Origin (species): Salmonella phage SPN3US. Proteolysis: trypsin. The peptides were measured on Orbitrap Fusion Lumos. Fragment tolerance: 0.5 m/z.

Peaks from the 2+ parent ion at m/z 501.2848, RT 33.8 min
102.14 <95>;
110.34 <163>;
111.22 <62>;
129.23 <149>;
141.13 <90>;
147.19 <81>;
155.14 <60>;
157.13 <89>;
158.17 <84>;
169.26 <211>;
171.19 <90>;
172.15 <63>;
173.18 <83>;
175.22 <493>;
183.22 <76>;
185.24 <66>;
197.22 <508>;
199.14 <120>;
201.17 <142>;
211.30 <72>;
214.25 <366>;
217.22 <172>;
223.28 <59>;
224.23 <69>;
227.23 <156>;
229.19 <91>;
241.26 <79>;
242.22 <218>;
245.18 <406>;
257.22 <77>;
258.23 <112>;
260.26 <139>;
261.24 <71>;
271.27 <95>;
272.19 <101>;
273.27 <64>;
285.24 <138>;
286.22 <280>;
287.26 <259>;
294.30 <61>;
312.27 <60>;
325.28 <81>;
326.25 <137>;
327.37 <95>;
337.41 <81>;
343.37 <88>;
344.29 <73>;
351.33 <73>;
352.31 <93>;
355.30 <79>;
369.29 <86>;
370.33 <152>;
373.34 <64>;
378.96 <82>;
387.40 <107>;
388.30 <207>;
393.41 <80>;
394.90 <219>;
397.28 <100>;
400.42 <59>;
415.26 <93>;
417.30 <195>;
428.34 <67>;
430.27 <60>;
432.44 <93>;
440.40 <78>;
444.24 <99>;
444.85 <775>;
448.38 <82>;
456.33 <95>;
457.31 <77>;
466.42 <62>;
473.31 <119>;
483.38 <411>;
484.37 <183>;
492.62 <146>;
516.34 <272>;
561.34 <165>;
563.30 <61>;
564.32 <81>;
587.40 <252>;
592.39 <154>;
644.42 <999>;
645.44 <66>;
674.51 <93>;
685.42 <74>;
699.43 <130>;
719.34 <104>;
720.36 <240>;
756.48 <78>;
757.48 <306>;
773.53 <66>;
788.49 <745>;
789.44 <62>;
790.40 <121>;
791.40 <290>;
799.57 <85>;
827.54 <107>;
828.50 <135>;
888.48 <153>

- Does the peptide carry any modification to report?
  Modifications to report: none.

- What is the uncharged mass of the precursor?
  1000.555 Da, calculated as (m/z − 1.00728) × 2.

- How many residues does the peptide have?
  Residues: 9.

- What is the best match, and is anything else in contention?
    GRPVFQAAR (prob. 0.98)

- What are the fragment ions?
  175.22 = y1, 223.28 = y4²⁺, 592.39 = y5, 788.49 = y7, 394.90 = y7²⁺, 214.25 = b2, 685.42 = b6, 756.48 = b7, 827.54 = b8, 157.13 = y1-H2O, 229.19 = y2-NH3, 428.34 = y4-NH3, 197.22 = b2-NH3, 294.30 = b3-NH3, 492.62 = precursor-H2O²⁺, 789.44 = y7 iso1

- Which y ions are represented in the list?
  y1, y4, y5 and y7.

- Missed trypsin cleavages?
  Missed cleavages: none.